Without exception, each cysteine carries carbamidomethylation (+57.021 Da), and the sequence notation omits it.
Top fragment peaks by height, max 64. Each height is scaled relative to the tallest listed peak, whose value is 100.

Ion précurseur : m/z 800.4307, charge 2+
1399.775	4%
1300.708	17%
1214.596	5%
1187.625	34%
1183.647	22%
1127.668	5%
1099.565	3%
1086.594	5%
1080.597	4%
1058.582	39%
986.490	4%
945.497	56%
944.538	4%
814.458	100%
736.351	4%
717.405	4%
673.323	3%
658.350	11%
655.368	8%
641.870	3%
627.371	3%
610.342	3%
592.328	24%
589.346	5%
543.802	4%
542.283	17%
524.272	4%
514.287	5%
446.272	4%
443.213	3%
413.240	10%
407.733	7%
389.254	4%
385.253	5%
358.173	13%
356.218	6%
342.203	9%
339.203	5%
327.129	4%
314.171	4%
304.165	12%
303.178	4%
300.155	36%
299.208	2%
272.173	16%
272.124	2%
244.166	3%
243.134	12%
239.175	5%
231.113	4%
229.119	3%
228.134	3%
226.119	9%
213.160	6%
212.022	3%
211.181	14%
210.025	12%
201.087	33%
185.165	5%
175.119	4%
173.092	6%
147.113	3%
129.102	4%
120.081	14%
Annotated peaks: 814.458: y7, 945.497: y8, 1058.582: y9, 300.155: b3, 1187.625: y10, 201.087: b2, 542.283: b5, 1300.708: y11, 272.173: y2, 120.081: imm F, 243.134: int LE, 413.240: b4, 342.203: int EVL, 226.119: int PQ, 655.368: b6, 407.733: y7^2, 213.160: int VL, 356.218: int LEI, 173.092: a2, 385.253: y3, 514.287: a5, 185.165: int VL-CO, 589.346: y5, 175.119: y1, 524.272: b5-H2O, 717.405: y6, 1399.775: y12, 627.371: a6, 229.119: int EV
Candidate: AEVLEIMPQGFLPR, 0.99
Mods: none; Molecular formula: C73H118N18O20S; Calculated monoisotopic mass: 1598.8490 Da; Intensity explained: 69%; Backbone bonds with an ion: 11 of 13; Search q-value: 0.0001; Source protein: Sll1381 protein (sll1381, P74161); Organism: Synechocystis sp.

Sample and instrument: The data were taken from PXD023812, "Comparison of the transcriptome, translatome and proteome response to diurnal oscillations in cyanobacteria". The sample derives from Synechocystis sp. PCC 6803 substr. GT-I. The sample: strain: PCC 6803 substrain GT-I; material: cells; medium: BG-11; setting: turbidostat photobioreactor, artificial day-night light regime, 7% CO2. The proteins underwent trypsin digestion. The instrument in this experiment was Q Exactive HF; ions were fragmented by HCD.